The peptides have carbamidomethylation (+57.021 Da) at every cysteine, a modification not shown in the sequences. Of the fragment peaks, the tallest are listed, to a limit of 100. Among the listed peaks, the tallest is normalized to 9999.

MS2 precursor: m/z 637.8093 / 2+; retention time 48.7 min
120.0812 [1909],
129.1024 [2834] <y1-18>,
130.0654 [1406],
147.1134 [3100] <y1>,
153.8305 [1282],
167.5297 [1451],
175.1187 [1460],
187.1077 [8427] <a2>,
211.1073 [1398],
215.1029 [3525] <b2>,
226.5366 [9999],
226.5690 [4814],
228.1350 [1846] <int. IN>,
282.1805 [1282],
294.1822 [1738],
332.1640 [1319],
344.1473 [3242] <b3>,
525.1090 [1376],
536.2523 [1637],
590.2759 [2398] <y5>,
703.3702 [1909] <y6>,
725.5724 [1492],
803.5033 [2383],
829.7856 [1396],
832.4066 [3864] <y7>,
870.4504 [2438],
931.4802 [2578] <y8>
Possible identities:
#1 DVEVEINDVDK, 99%
Elemental formula: C53H87N13O23 | Calculated mass: 1273.6038 Da | Mass error: +0.2 ppm | Explained intensity: 47% | Backbone bonds with an ion: 6 of 10 | Source protein: Transcription factor (FOMPIDRAFT_1038218, S8DUM3) | Residues: 576-586 | Order not shown by the fragments: D1-V2, N7-D10

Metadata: The sample is from Fomitopsis pinicola. Peptides were produced with trypsin as the protease. Run on Orbitrap Exploris 480.